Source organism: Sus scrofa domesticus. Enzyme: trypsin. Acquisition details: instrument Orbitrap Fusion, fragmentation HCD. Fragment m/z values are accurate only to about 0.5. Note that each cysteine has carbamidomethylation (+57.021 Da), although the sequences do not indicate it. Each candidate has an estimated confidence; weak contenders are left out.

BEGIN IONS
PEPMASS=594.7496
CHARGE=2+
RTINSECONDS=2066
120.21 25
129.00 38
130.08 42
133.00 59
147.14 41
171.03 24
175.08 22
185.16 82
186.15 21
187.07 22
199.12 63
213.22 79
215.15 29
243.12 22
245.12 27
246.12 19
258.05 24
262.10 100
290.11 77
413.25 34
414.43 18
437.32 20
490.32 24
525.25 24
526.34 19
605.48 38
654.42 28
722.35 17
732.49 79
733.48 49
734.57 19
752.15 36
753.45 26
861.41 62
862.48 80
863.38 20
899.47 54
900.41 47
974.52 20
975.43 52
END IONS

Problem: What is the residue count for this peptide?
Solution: 9 residues.

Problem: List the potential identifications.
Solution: CEFFDDEVK, 0.99

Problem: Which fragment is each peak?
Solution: immonium F at 120.21, a(1) at 133.00, y(1) at 147.14, a(2) at 262.10, b(2) at 290.11, b(3) at 437.32, y(4) at 490.32, y(5) at 605.48, y(7) at 899.47

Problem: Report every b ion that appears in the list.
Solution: b2 and b3.

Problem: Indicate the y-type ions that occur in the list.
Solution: y1, y4, y5 and y7.

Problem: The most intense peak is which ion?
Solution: The ion a(2) accounts for m/z 262.10: the first 2 residues (CE), charge 1+, minus CO.